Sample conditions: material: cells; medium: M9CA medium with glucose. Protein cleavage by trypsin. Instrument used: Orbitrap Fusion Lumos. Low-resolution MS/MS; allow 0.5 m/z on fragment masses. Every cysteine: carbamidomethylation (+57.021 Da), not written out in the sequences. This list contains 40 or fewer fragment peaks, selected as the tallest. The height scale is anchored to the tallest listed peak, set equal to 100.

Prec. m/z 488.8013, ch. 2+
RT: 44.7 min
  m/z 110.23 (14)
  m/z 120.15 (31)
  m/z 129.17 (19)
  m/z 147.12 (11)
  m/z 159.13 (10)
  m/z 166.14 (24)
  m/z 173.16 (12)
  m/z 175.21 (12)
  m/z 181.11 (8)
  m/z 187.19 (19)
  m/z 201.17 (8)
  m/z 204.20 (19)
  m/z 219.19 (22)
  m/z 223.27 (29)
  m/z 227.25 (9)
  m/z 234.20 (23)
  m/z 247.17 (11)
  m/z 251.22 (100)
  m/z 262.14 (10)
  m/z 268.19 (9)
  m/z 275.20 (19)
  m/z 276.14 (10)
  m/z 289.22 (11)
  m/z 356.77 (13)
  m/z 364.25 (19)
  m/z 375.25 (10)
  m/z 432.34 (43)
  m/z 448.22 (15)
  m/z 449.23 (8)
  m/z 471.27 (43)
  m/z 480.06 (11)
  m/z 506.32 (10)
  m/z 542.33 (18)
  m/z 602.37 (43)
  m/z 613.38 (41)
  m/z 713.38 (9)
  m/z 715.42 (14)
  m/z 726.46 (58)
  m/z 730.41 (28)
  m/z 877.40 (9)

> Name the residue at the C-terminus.
K = lysine.

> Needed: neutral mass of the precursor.
Take the m/z, subtract 1.00728, multiply what remains by 2, and you get 975.588 Da.

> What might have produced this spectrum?
LHIAAPVAGK
Confidence: 99%
Could also be: n/a

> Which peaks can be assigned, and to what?
| m/z | ion |
|---|---|
| 110.23 | imm H |
| 147.12 | y1 |
| 187.19 | y2-NH3 |
| 204.20 | y2 |
| 223.27 | a2 |
| 251.22 | b2 |
| 275.20 | y3 |
| 364.25 | b3 |
| 432.34 | y9++ |
| 471.27 | y5 |
| 480.06 | p-H2O++ |
| 506.32 | b5 |
| 542.33 | y6 |
| 613.38 | y7 |
| 726.46 | y8 |